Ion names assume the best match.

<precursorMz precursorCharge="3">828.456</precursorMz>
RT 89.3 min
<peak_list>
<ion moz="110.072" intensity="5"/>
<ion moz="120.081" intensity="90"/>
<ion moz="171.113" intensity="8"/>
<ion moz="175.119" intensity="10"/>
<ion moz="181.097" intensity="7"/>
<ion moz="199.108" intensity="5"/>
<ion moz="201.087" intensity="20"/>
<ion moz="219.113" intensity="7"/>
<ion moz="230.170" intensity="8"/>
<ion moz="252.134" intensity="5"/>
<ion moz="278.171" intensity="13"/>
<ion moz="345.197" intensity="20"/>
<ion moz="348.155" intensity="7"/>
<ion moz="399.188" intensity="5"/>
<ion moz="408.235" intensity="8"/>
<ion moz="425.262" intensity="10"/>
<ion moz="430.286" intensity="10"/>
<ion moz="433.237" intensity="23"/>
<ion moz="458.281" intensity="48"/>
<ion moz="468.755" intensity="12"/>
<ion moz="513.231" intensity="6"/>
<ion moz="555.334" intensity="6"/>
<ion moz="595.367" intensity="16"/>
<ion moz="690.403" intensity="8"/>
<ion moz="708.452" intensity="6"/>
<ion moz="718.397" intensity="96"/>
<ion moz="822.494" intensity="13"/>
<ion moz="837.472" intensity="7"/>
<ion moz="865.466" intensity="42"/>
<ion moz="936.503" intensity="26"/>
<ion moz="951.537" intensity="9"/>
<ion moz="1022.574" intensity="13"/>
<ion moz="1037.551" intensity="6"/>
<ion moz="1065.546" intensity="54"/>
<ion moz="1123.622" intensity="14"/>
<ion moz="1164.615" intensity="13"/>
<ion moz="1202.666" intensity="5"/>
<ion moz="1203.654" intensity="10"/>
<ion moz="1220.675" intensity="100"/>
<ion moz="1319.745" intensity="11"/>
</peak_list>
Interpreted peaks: y1 (175.119) | y3 (425.262) | y5 (595.367) | y6 (708.452) | y7 (822.494) | y8 (951.537) | y9 (1022.574) | y10 (1123.622) | y11 (1220.675) | y12 (1319.745) | b1 (345.197) | b2 (458.281) | b3 (555.334) | b4 (718.397) | b5 (865.466) | b6 (936.503) | b7 (1065.546) | b8 (1164.615) | y3-NH3 (408.235) | y11-H2O (1202.666) | y11-NH3 (1203.654) | a2 (430.286) | a4 (690.403) | a5 (837.472) | a7 (1037.551) | internal AV (171.113) | internal PT-H2O (181.097) | internal PT (199.108) | internal AE (201.087) | internal FA (219.113) | internal FAE (348.155) | internal PTAE (399.188) | internal PTAEN (513.231) | immonium H (110.072) | immonium F (120.081) | cleaved tag (230.170)
First choice: [TMT6plex]-DIPYFAEVVPTAENIAVHIR (near certain, 99%)
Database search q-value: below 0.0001
Protein: 6-carboxy-5,6,7,8-tetrahydropterin synthase (SEF0045, Q8KPQ0)
Species: Synechococcus elongatus
Neutral mass: 2482.346 Da
Residues whose order the peaks leave open: A16-V17, H18-I19

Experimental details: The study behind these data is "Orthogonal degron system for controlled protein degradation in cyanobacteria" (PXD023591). Origin (species): Synechococcus elongatus PCC 7942 = FACHB-805. Experimental condition: strain: PCC 7942; method: TMT labelling, nanoLC-MS/MS Q Exactive HF-X, HCD DDA; mixed conditions: uninduced, 2 h induced, 4 h induced degron system (3 replicates each). For digestion, trypsin was used.